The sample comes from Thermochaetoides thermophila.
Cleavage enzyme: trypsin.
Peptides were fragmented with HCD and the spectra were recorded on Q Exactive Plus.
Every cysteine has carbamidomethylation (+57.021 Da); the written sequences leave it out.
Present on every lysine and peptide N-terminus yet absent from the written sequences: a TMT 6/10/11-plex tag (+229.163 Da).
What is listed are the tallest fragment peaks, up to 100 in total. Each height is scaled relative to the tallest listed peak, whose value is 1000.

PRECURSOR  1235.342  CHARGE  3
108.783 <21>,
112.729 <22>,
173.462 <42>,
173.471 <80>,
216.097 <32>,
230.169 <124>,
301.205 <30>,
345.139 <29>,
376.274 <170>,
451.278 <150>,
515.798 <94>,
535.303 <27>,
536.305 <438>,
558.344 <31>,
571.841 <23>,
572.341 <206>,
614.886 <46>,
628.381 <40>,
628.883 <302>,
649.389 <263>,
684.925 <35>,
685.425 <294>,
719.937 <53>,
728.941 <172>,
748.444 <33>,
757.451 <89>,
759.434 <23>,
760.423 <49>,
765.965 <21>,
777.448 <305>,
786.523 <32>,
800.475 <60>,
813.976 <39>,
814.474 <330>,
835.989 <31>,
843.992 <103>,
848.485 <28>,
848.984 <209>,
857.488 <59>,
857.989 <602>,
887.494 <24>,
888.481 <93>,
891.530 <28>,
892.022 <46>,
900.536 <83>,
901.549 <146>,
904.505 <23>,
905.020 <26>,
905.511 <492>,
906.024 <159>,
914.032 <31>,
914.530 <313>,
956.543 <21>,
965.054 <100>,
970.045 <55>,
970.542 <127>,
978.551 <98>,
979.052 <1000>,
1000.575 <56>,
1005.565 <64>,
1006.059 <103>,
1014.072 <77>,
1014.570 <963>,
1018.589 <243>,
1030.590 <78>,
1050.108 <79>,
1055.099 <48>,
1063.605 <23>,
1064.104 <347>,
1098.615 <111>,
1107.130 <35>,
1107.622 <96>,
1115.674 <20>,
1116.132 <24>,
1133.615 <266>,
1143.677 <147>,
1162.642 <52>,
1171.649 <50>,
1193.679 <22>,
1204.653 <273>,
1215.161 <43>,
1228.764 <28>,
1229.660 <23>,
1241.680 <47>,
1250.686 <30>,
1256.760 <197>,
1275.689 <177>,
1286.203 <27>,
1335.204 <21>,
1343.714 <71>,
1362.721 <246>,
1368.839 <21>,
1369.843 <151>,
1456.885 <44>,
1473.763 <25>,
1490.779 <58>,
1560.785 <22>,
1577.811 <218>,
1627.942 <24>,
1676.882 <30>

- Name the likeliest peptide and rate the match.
  AQKDELILSGNSLEAVSQSAADIQQICK
Assignment confidence: almost certain, 99%
Competing matches: n/a

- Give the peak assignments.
  * 216.097 = internal-SQ
* 230.169 = intact tag
* 301.205 = b(1)
* 345.139 = internal-SAAD
* 376.274 = y(1)
* 451.278 = b(4)^2
* 515.798 = b(5)^2
* 536.305 = y(2)
* 572.341 = b(6)^2
* 628.883 = b(7)^2
* 649.389 = y(3)
* 685.425 = b(8)^2
* 719.937 = b(9)-H2O^2
* 728.941 = b(9)^2
* 748.444 = b(10)-H2O^2
* 757.451 = b(10)^2
* 759.434 = y(4)-H2O
* 760.423 = y(4)-NH3
* 777.448 = y(4)
* 786.523 = b(3)
* 814.474 = b(11)^2
* 848.984 = b(12)-H2O^2
* 857.989 = b(12)^2
* 888.481 = y(5)-NH3
* 901.549 = b(4)
* 905.511 = y(5)
* 906.024 = b(13)-NH3^2
* 914.530 = b(13)^2
* 970.045 = b(14)-H2O^2
* 970.542 = b(14)-NH3^2
* 979.052 = b(14)^2
* 1005.565 = b(15)-H2O^2
* 1006.059 = b(15)-NH3^2
* 1014.570 = b(15)^2
* 1018.589 = y(6)
* 1030.590 = b(5)
* 1055.099 = b(16)-H2O^2
* 1064.104 = b(16)^2
* 1098.615 = b(17)-H2O^2
* 1107.622 = b(17)^2
* 1115.674 = a(6)
* 1133.615 = y(7)
* 1143.677 = b(6)
* 1162.642 = b(18)-H2O^2
* 1171.649 = b(18)^2
* 1204.653 = y(8)
* 1215.161 = b(19)^2
* 1228.764 = a(7)
* 1229.660 = p-NH3^3
* 1241.680 = b(20)-H2O^2
* 1250.686 = b(20)^2
* 1256.760 = b(7)
* 1275.689 = y(9)
* 1286.203 = b(21)^2
* 1335.204 = b(22)-NH3^2
* 1343.714 = b(22)^2
* 1362.721 = y(10)
* 1369.843 = b(8)
* 1456.885 = b(9)
* 1473.763 = y(11)-NH3
* 1490.779 = y(11)
* 1560.785 = y(12)-NH3
* 1577.811 = y(12)
* 1627.942 = b(11)
* 1676.882 = y(13)